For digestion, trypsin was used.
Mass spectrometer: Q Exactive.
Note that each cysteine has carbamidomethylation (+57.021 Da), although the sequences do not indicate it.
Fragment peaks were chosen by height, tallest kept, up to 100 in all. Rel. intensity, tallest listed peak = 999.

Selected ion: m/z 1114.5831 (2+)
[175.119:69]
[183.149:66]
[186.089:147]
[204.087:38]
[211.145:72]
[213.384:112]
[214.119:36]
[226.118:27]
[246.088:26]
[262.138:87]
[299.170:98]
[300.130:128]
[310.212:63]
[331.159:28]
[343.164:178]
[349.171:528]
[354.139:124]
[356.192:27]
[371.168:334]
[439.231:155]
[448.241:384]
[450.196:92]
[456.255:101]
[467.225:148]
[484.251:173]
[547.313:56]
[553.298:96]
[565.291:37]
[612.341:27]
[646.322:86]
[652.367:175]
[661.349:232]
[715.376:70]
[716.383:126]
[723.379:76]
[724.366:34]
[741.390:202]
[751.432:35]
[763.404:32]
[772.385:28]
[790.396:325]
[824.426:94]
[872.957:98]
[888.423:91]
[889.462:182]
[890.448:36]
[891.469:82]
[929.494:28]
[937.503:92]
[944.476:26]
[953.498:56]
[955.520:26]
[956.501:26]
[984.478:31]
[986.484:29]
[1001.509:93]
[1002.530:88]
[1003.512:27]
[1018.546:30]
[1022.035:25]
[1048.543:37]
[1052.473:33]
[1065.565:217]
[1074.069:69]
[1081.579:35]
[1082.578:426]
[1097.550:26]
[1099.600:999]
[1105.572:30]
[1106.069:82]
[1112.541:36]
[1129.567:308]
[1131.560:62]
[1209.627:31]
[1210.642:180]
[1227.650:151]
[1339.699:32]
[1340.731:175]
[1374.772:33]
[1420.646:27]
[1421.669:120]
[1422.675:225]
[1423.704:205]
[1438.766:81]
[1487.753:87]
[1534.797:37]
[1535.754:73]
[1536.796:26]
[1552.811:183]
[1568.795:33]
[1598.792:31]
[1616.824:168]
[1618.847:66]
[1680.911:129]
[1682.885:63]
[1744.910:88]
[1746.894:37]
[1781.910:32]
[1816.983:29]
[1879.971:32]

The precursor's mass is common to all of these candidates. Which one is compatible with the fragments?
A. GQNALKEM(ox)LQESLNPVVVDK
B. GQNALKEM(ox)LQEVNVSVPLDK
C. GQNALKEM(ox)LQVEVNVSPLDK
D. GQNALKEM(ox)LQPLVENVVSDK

D, GQNALKEM(ox)LQPLVENVVSDK.

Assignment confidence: high, 99%
Labelled peaks: int. PL-CO at 183.149, b2 at 186.089, int. PL at 211.145, int. NV at 214.119, int. QP at 226.118, y2 at 262.138, int. NAL at 299.170, b3 at 300.130, int. PLV at 310.212, y3-H2O at 331.159, y3 at 349.171, b4-NH3 at 354.139, b4 at 371.168, y4 at 448.241, a5 at 456.255, b5-NH3 at 467.225, b5 at 484.251, y5 at 547.313, int. PLVEN at 553.298, b10 2+ at 565.291, b6 at 612.341, int. PLVENV at 652.367, y6 at 661.349, b7-H2O at 723.379, b7-NH3 at 724.366, b7 at 741.390, y7-H2O at 772.385, y7 at 790.396, b8-CH4SO at 824.426, y15 2+ at 872.957, b8 at 888.423, y8 at 889.462, y16 2+ at 929.494, b9-CH4SO at 937.503, y17-NH3 2+ at 956.501, b9-NH3 at 984.478, b9 at 1001.509, y9 at 1002.530, y18 2+ at 1022.035, b10-CH4SO at 1065.565, y10-H2O at 1081.579, y10-NH3 at 1082.578, y10 at 1099.600, p-H2O 2+ at 1105.572, p-NH3 2+ at 1106.069, b10-NH3 at 1112.541, b10 at 1129.567, y11-H2O at 1209.627, y11-NH3 at 1210.642, y11 at 1227.650, b12 at 1339.699, y12 at 1340.731, b13-CH4SO at 1374.772, b13 at 1438.766, y13 at 1487.753, y14-CH4SO at 1552.811, y14-H2O at 1598.792, y14 at 1616.824, y15-CH4SO at 1680.911, y15 at 1744.910, b17 at 1879.971